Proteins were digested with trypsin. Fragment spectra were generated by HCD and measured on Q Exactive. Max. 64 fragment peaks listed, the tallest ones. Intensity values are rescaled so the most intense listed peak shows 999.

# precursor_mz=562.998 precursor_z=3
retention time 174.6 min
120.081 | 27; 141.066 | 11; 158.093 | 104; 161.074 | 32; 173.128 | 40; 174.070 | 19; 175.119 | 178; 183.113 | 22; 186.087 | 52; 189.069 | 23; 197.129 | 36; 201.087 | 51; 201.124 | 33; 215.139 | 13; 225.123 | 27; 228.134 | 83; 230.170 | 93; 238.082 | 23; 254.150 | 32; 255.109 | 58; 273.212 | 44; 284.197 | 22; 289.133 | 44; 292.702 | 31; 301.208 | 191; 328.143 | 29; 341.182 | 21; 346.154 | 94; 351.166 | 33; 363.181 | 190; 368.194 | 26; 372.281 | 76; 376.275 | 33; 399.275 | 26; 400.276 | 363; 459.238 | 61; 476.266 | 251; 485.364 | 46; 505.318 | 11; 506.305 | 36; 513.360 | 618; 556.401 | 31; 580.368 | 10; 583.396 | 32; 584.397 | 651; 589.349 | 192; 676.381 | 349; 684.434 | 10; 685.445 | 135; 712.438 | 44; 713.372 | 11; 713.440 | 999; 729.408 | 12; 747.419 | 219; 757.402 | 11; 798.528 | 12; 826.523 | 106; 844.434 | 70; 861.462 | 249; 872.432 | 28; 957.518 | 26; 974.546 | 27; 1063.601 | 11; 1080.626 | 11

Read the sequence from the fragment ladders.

A precursor at m/z 562.998 with charge 3+ means a neutral mass of 1685.972 Da.

In the y series, reading runs from the C-terminus and begins at water plus a proton (19.018):
y1 175.119: +156.101 = R
y3 363.181: +188.062 = a mass that would fit G + M, or S + T
y4 476.266: +113.085 = L/I
y5 589.349: +113.083 = L/I
y6 676.381: +87.032 = S
y7 747.419: +71.038 = A
y8 861.462: +114.043 = N
y9 974.546: +113.084 = L/I
End of the y ladder to MH+: 712.43 = an open gap

Start at 1.007 (a proton) and follow the b series from the N-terminus:
b1 301.208: +300.201 = A with the terminal +229.16
b2 400.276: +99.068 = V
b3 513.360: +113.084 = L/I
b4 584.397: +71.037 = A
b5 713.440: +129.043 = E
b6 826.523: +113.083 = L/I

That gives [TMT6plex]-AVLAELNASLL(188.062 Da)R; these steps do not settle the rest. Read L as L or I.

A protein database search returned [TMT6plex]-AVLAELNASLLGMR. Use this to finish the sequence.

188.062: GM, 188.062 by calculation
Calculated mass 1685.970 Da; observed 1685.972 Da.

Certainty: 0.99
Annotation: b5 at 713.440; b4 at 584.397; b3 at 513.360; b2 at 400.276; y6 at 676.381; y4 at 476.266; y8 at 861.462; y7 at 747.419; y5 at 589.349; b1 at 301.208; y3 at 363.181; y1 at 175.119; a5 at 685.445; b6 at 826.523; y1-NH3 at 158.093; y3-NH3 at 346.154; cleaved tag at 230.170; internal-LN at 228.134; a2 at 372.281; y8-NH3 at 844.434; y4-NH3 at 459.238; internal-NA at 186.087; internal-AE at 201.087; a3 at 485.364; y2-NH3 at 289.133; a1 at 273.212; internal-SL-CO at 173.128; internal-SL at 201.124; internal-GM-CO at 161.074; a4 at 556.401; y9 at 974.546; y9-NH3 at 957.518; internal-GM at 189.069; internal-SL-H2O at 183.113; internal-VLA at 284.197; a6 at 798.528; y7-H2O at 729.408; b9-H2O at 1080.626